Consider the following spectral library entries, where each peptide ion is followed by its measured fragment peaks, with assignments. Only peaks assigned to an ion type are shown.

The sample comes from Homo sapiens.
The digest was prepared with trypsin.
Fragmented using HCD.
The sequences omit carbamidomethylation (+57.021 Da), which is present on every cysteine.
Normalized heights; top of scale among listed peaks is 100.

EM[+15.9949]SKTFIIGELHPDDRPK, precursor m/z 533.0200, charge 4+
727.375  100 <y6>; 582.295  99 <y10(2+)>; 638.838  83 <y11(2+)>; 120.081  34 <imm. F>; 722.319  32 <b6-18>
515.295  21 <y4>; 437.216  19 <internal GELH>; 835.403  19 <b7-18>; 110.072  19 <imm. H>; 432.719  18 <y7(2+)>
695.378  14 <y12(2+)>; 864.433  14 <y7>; 129.103  13 <y1-18>; 489.265  12 <y8(2+)>; 630.325  12 <y5>
575.257  11 <b5-18>; 364.190  10 <y6(2+)>; 300.157  6 <internal IGE>; 251.150  5 <internal LH>; 573.790  5 <y10-17(2+)>
216.135  4 <internal SK>; 400.268  4 <y3>; 474.204  4 <b4-18>; 259.076  4 <b2-18>; 740.327  4 <b6>
853.421  4 <b7>
Match probability: 90%

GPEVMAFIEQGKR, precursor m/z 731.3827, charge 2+
1079.569  100 <y9>; 948.527  92 <y8>; 284.124  83 <b3>; 877.490  62 <y7>; 155.082  59 <b2>
127.087  44 <a2>; 175.119  42 <y1>; 120.081  35 <imm. F>; 1178.637  27 <y10>; 355.197  26 <a4>
617.335  21 <y5>; 227.102  21 <internal PE>; 488.295  21 <y4>; 383.193  19 <b4>; 215.139  19 <internal IE-28>
102.056  16 <imm. E>; 201.124  15 <internal EV-28>; 256.129  15 <a3>; 229.118  12 <internal EV>; 326.173  12 <internal PEV>
266.114  11 <b3-18>; 243.135  11 <internal IE>; 1307.668  10 <y11>; 199.107  9 <internal PE-28>; 158.092  8 <y1-17>
101.072  7 <imm. Q>; 931.493  6 <y8-17>; 360.236  6 <y3>
Match probability: 99%

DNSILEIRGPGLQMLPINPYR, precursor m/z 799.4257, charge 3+
759.420  100 <y6>; 299.101  41 <b3-18>; 984.054  18 <y17(2+)>; 230.079  17 <b2>; 862.991  13 <y15(2+)>
872.505  13 <y7>; 1003.545  13 <y8>; 549.281  12 <y4>; 435.238  11 <y3>; 317.111  11 <b3>
412.185  10 <b4-18>; 927.513  8 <y16(2+)>; 532.255  7 <y4-17>; 418.211  7 <y3-17>; 175.120  7 <y1>
212.068  6 <b2-18>; 325.189  6 <internal PIN>; 183.150  6 <internal LP-28>; 742.394  6 <y6-17>; 806.448  5 <y14(2+)>
662.366  5 <y5>; 941.510  5 <b8>; 213.052  5 <b2-17>; 1084.616  4 <y19(2+) iso1>; 1041.099  4 <y18(2+) iso1>
380.213  4 <y6(2+)>; 211.146  3 <internal LP>; 1131.603  3 <y9>; 1040.599  3 <y18(2+)>; 233.130  3 <internal PY-28>
243.135  3 <internal LE>; 1084.112  3 <y19(2+)>; 1455.788  3 <y13>; 202.084  2 <a2>; 430.196  2 <b4>
261.124  2 <internal PY>; 919.008  2 <y16-17(2+)>; 998.532  2 <b9>
Match probability: 90%